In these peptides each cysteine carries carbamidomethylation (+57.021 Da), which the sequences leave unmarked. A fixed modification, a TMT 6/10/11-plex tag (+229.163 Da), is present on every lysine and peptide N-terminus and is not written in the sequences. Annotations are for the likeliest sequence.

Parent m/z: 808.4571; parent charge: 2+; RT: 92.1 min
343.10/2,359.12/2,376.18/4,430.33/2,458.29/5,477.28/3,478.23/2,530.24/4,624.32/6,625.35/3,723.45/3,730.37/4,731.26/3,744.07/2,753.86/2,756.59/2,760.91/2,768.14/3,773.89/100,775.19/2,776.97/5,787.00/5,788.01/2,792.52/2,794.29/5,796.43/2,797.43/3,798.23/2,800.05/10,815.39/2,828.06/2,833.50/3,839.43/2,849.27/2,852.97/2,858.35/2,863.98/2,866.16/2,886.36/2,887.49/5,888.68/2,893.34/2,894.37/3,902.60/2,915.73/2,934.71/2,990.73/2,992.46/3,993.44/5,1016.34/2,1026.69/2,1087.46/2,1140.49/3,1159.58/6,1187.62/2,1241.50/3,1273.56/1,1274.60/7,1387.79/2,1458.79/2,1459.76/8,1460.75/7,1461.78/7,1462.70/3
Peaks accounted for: 376.18: y1; 477.28: y2; 624.32: y3; 723.45: y4; 343.10: b1; 730.37: b5; 992.46: b7; 359.12: y1-NH3
Rank 1: LSGNEYVFTK - high
Formula: C69[13C]8H120N14[15N]2O21
Theoretical neutral mass: 1614.9023 Da
Precursor error: -1.6 ppm
Intensity explained: 9%
Protein: High affinity cAMP-specific and IBMX-insensitive 3',5'-cyclic phosphodiesterase 8B (PDE8B, O95263)
Position in protein: 516-525
Protein's organism: Homo sapiens
Neutral mass: 1614.900 Da

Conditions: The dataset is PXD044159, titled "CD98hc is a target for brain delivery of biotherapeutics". The sample was taken from Homo sapiens. Digestion protease: trypsin. Recorded with CID fragmentation (instrument: Orbitrap Fusion). The fragment scans are low resolution (about ±0.5 m/z).